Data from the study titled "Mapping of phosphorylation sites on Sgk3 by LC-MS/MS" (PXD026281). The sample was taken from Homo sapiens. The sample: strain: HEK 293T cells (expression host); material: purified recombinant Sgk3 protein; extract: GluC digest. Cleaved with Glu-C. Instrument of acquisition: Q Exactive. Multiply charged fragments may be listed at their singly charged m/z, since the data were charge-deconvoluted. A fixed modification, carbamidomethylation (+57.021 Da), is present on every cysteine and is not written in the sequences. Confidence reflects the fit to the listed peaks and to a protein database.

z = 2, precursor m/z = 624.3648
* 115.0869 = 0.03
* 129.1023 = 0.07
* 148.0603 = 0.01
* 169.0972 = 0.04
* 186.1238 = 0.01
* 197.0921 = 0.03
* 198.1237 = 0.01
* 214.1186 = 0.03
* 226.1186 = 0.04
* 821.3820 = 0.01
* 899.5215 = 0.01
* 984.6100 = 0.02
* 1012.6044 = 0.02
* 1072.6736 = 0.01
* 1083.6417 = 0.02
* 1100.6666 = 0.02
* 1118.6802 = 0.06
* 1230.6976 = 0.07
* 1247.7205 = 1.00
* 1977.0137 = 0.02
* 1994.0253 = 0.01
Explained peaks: y1 +E (148.0603) | b9 (1100.6666) | b7-NH3 (899.5215) | b8-NH3 (1012.6044) | b9-NH3 (1083.6417) | a9 (1072.6736) | p (1247.7205)
What it could be:
* LKQRARYLAE (60%)
* anything else (40%)
Observed mass: 1246.715 Da